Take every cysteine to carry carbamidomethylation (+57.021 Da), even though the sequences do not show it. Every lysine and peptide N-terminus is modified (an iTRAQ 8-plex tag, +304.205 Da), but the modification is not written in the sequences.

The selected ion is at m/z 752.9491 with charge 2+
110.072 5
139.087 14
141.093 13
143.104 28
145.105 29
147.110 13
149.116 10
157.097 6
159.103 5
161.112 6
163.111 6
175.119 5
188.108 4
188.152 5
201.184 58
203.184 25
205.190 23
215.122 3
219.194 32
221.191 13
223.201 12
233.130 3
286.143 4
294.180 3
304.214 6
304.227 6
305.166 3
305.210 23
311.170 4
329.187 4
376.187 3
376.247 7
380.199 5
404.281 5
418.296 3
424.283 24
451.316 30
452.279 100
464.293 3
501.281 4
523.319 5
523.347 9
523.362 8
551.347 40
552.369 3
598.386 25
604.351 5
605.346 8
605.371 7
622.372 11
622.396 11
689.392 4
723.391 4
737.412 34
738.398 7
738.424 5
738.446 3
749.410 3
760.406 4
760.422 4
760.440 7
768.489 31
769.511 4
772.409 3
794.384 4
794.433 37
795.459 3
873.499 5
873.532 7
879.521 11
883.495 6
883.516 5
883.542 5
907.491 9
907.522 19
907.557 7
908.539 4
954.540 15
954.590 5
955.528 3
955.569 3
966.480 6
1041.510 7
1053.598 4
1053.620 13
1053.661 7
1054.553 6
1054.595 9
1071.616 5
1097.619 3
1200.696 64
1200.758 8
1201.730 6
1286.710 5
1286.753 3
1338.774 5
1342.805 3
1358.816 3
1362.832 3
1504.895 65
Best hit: FVADGIFK
Confidence in the match: 99%
Chemical formula: C58[13C]14H113N15[15N]2O17
Intensity explained: 39%
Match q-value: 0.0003
From protein: Small ribosomal subunit protein uS3 (RPS3, A0ABI7ZXA7)
Location: 12-19
Taxon: Felis catus
Fragment annotation: [(305.210, "cleaved tag"), (424.283, "a1+"), (451.316, "y1+"), (452.279, "b1+"), (551.347, "b2+"), (598.386, "y2+"), (737.412, "b4+"), (768.489, "y4+"), (794.433, "b5+"), (879.521, "a6+"), (883.516, "y5+"), (907.522, "b6+"), (1053.620, "y7+"), (1504.895, "precursor+")]

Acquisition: The sample is from Felis catus. Sample conditions: time: 7 days post-infection. Enzymatic digestion was performed using trypsin. The peptides were measured on TripleTOF 5600.